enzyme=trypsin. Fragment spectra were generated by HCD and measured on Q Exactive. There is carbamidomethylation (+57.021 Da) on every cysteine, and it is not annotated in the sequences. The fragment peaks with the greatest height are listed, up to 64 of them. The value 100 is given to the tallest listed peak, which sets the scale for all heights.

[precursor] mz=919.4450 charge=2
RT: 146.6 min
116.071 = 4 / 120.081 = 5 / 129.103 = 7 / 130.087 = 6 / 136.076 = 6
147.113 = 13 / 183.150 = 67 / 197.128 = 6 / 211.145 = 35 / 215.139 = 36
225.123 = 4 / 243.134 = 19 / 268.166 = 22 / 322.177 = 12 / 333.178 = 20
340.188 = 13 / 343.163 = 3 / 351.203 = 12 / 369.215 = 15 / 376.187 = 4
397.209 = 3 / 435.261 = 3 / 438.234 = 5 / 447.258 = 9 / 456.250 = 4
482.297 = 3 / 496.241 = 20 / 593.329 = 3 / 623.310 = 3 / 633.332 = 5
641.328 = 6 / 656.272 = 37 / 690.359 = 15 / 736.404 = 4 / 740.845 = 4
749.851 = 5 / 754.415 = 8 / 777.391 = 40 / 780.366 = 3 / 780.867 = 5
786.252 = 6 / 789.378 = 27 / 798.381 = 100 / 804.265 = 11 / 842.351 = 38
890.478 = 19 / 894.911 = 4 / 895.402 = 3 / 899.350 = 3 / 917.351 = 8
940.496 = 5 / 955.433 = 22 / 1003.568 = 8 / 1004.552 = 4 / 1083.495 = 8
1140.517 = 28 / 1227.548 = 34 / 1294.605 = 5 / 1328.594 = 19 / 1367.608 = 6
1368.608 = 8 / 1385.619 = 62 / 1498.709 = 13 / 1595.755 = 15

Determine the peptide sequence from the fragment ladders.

Charge 2+ and m/z 919.4450 put the neutral mass of the precursor at 1836.875 Da.

y ladder (C-terminus first), start = water + proton (19.018):
y1 147.113: +128.095 = K
y 333.178: +186.065 = a gap (could be W, or A + D, or E + G, in either order)
y 496.241: +163.063 = Y
y 656.272: +160.031 = C(+57.02)
y 842.351: +186.079 = W
y 955.433: +113.082 = L/I
y 1083.495: +128.062 = Q
y 1140.517: +57.022 = G
y 1227.548: +87.031 = S
y 1328.594: +101.046 = T
y 1385.619: +57.025 = G
y 1498.709: +113.090 = L/I
y 1595.755: +97.046 = P
The last y ion falls 242.13 short of MH+, which corresponds to a gap (could be E + L/I, or K + N, in either order)

From the N-terminus, the b series, with one proton (1.007) as its origin:
b2 243.134: +242.127 = a gap (could be E + L/I, or K + N, in either order)
b3 340.188: +97.054 = P

These singly charged ions give only part of the sequence: (242.127 Da)PLGTSGQLWCY(186.065 Da)K. L = Leu or Ile.

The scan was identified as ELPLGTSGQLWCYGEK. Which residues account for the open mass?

EL accounts for the 242.127 gap (calc. 242.127).
GE accounts for the 186.065 gap (calc. 186.064).
The whole peptide comes to 1836.872 Da, against 1836.875 measured.

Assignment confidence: 99%
Peak labels: y_14^2+ = 798.38 | internal LP-CO = 183.15 | y_12 = 1385.62 | y_6 = 842.35 | y_5 = 656.27 | a_2 = 215.14 | internal LP = 211.15 | y_10 = 1227.55 | y_9 = 1140.52 | y_14-H2O^2+ = 789.38 | y_7 = 955.43 | internal PLG = 268.17 | y_4 = 496.24 | y_3 = 333.18 | y_11 = 1328.59 | b_2 = 243.13 | internal PLGT = 369.22 | y_14 = 1595.76 | y_1 = 147.11 | y_13 = 1498.71 | b_3 = 340.19 | b_3-H2O = 322.18 | y_8 = 1083.50 | y_12-H2O isotope = 1368.61 | y_1-H2O = 129.10 | y_12-H2O = 1367.61 | imm. Y = 136.08 | y_1-NH3 = 130.09 | y_13^2+ = 749.85 | b_2-H2O = 225.12 | internal PLGTS = 456.25 | y_13-H2O^2+ = 740.85 | b_6-H2O = 593.33 | b_4-H2O = 435.26